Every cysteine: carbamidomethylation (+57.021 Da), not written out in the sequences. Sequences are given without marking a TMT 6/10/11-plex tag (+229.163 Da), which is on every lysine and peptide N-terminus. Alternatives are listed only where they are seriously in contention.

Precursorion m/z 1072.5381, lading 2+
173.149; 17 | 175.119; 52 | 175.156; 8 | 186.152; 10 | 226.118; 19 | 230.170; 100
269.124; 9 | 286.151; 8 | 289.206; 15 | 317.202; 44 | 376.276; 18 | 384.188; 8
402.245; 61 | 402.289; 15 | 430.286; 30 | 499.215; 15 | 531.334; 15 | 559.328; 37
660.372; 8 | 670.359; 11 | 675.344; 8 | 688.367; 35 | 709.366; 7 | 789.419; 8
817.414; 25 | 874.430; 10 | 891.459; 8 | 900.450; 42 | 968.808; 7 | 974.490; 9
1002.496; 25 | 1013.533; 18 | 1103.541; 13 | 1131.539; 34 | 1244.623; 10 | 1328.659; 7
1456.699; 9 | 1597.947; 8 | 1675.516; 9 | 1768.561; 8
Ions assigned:
  175.119 y1 +R
  402.245 y3 +VQ
  675.344 y6 +SAD
  900.450 y8 +PQ
  1013.533 y9 +L
  1456.699 y13
  317.202 b1 +S
  430.286 b2 +L
  559.328 b3 +E
  688.367 b4 +E
  817.414 b5 +E
  874.430 b6 +G
  1002.496 b7 +Q
  1131.539 b8 +E
  1244.623 b9 +L
  286.151 y2-NH3
  670.359 b4-H2O
  289.206 a1
  402.289 a2
  531.334 a3
  660.372 a4
  789.419 a5
  974.490 a7
  1103.541 a8
  226.118 PQ internal
  384.188 PQSA internal
  499.215 PQSAD internal
  230.170 intact tag
Peptide: SLEEEGQELPQSADVQR (0.99)
Modified residues: only the fixed ones
Monoisotopic mass: 2143.0596 Da
Matched intensity: 85%
Protein: Nestin (NES, P48681)
Protein positions: 934-950
Taxon: Homo sapiens

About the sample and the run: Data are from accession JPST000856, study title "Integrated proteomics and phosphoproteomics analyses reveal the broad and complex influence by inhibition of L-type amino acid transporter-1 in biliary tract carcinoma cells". The sample was sourced from Homo sapiens. Sample conditions: strain: KKU-055; material: biliary tract cancer cells; extract: whole proteome. Digestion was done with trypsin. The instrument in this experiment was Q Exactive.